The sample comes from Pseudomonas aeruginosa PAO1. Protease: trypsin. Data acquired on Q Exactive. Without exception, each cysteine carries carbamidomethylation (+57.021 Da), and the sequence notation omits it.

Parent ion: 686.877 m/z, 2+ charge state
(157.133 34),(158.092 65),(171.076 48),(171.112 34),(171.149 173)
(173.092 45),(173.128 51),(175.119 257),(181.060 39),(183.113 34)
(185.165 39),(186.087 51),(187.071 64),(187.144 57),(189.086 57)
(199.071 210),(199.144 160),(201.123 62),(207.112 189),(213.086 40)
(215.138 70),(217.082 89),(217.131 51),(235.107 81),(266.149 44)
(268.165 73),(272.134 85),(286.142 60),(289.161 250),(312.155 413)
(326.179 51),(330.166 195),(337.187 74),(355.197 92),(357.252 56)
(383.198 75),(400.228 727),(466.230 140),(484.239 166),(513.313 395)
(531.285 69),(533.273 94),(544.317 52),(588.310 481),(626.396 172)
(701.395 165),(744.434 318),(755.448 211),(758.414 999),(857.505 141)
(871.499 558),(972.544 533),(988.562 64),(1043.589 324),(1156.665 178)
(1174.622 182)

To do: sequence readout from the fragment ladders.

Precursor record: m/z 686.877 | charge 2+ | neutral mass 1371.739 Da.

With water plus a proton (19.018) as the starting point, the y ladder from the C-terminus reads:
y1 175.119: +156.101 = R
y2 289.161: +114.042 = N
y4 531.285: +242.124 = possibly E + L/I, or K + N (order not shown)
y5 588.310: +57.025 = G
y6 701.395: +113.085 = L/I
y7 758.414: +57.019 = G
y8 871.499: +113.085 = L/I
y9 972.544: +101.045 = T
y10 1043.589: +71.045 = A
y11 1156.665: +113.076 = L/I
Subtracting the last y ion from MH+: 216.08 = possibly D + T, or E + S (order not shown)

b series, N-terminal end first, starting from the mass of a proton (1.007):
b2 217.082: +216.075 = possibly D + T, or E + S (order not shown)
b3 330.166: +113.084 = L/I

Partial sequence: (216.075 Da)LATLGLG(242.124 Da)NR. L is written for L/I.

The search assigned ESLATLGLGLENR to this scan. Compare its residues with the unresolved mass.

ES weighs 216.075, for the gap of 216.075.
LE weighs 242.127, for the gap of 242.124.
Whole peptide: calculated 1371.736 Da, measured 1371.739.

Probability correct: 0.99
Labelled peaks: y1-NH3 at 158.092, LG internal at 171.112, AT internal at 173.092, SL-CO internal at 173.128, y1 at 175.119, SL-H2O internal at 183.113, TL-CO internal at 187.144, a2 at 189.086, b2-H2O at 199.071, SL internal at 201.123, TL internal at 215.138, b2 at 217.082, y2-NH3 at 272.134, y2 at 289.161, b3-H2O at 312.155, b3 at 330.166, b5-H2O at 484.239, y4 at 531.285, y5 at 588.310, y6 at 701.395, y7 at 758.414, y8 at 871.499, y9 at 972.544, y10 at 1043.589, y11 at 1156.665
Probably mixed in: VVADMLTVVGVNR, charge 2, m/z 686.89; its peaks: b2 at 199.144, y5 at 544.317, y7 at 744.434, y9 at 988.562, y11 at 1174.622